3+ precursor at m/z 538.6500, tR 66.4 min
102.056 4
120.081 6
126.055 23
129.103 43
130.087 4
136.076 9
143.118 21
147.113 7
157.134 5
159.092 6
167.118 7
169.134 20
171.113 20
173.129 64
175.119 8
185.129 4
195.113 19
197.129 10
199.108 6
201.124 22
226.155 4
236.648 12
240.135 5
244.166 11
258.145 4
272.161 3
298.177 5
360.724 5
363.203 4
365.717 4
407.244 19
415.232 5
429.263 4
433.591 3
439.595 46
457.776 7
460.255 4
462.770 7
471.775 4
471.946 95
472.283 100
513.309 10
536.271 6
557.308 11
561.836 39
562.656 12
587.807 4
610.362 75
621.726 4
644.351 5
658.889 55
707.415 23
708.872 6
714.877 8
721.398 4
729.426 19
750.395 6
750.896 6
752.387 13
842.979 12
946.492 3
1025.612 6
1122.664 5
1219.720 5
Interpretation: SLPPPPPAKGSIPISR
Assignment confidence: 99%
Calculated monoisotopic mass: 1612.9301 Da | Precursor mass error: -1.2 ppm | Bonds covered: 10 of 15 | Source protein: Membrane-associated tyrosine- and threonine-specific cdc2-inhibitory kinase (PKMYT1, Q99640) | Position in protein: 50-65 | Species: Homo sapiens | Neutral mass: 1612.928 Da
Fragment assignments:
  175.119 y1
  236.648 y4^2+
  729.426 y7
  429.263 y8^2+
  1025.612 y10
  513.309 y10^2+
  1122.664 y11
  561.836 y11^2+
  1219.720 y12
  610.362 y12^2+
  658.889 y13^2+
  439.595 y13^3+
  707.415 y14^2+
  471.946 y14^3+
  201.124 b2
  298.177 b3
  471.775 b10^2+
  462.770 b10-18^2+
  173.129 a2
  167.118 int. PP-28
  195.113 int. PP
  240.135 int. GSI-18
  258.145 int. GSI
  363.203 int. PPPA
  460.255 int. PPPPA
  557.308 int. PPPPPA
  472.283 y14^3+ isotope

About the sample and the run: The specimen is from Homo sapiens. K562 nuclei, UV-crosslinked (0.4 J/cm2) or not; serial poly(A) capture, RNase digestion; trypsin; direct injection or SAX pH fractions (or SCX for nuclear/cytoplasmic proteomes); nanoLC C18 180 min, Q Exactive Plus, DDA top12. Proteins were digested with trypsin. Spectra were acquired by HCD fragmentation.